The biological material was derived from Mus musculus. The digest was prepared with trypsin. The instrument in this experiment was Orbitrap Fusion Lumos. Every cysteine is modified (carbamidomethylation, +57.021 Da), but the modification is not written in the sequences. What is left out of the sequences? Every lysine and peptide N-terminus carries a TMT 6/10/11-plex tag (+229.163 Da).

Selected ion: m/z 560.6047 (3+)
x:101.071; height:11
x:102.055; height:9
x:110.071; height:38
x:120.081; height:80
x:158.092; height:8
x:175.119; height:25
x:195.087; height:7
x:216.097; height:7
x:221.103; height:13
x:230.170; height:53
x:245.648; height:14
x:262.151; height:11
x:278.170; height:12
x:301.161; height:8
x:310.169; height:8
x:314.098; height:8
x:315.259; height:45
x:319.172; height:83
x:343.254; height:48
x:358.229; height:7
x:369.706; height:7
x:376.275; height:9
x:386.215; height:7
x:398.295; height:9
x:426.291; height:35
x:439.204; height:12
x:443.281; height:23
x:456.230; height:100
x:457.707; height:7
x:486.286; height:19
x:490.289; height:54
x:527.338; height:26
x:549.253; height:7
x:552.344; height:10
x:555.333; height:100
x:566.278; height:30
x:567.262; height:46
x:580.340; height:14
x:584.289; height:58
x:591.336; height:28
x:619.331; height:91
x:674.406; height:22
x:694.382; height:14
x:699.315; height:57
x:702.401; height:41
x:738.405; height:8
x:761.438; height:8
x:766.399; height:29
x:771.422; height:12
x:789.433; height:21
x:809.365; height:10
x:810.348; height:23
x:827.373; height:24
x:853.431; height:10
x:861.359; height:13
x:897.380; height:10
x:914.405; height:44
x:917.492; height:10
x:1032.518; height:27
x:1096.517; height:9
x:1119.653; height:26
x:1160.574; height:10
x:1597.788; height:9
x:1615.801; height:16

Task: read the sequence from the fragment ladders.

Precursor (3+) at m/z 560.6047: neutral mass 1678.792 Da.

y series, reading in from the C-terminus, initial value water plus a proton (19.018):
y1 175.119: +156.101 = R
y2 262.151: +87.032 = S
y3 319.172: +57.021 = G
y4 456.230: +137.058 = H
y5 584.289: +128.059 = Q
y6 699.315: +115.026 = D
y7 827.373: +128.058 = Q
y8 914.405: +87.032 = S
Last y ion to whole peptide (MH+): 765.39 = a stretch that the mass alone does not identify

b fragments, read from the N-terminus, starting with one proton (1.007):
b1 343.254: +342.247 = L/I with the terminal +229.16
b2 490.289: +147.035 = M(+15.99)
b3 619.331: +129.042 = E
b4 766.399: +147.068 = F
b5 853.431: +87.032 = S
b7 1096.517: +243.086 = maybe D + Q, or E + N, or G + W; order not shown

Peptide: IM[+15.9949]EFSQDQHGSR | calculated mass: 1678.794 Da. These steps cannot tell L from I.

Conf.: 99%
Labelled peaks:
101.07 → imm(Q)
102.06 → imm(E)
110.07 → imm(H)
120.08 → imm(F)
158.09 → y1-NH3
175.12 → y1
195.09 → internal HG
216.10 → internal SQ
230.17 → tag ion
262.15 → y2
301.16 → y3-H2O
315.26 → a1
319.17 → y3
343.25 → b1
426.29 → b2-CH4SO
439.20 → y4-NH3
456.23 → y4
457.71 → y8^2
490.29 → b2
555.33 → b3-CH4SO
566.28 → y5-H2O
567.26 → y5-NH3
584.29 → y5
591.34 → a3
619.33 → b3
699.32 → y6
702.40 → b4-CH4SO
738.41 → a4
766.40 → b4
789.43 → b5-CH4SO
809.37 → y7-H2O
810.35 → y7-NH3
827.37 → y7
853.43 → b5
897.38 → y8-NH3
914.41 → y8
917.49 → b6-CH4SO
1032.52 → b7-CH4SO
1096.52 → b7
1160.57 → b8-CH4SO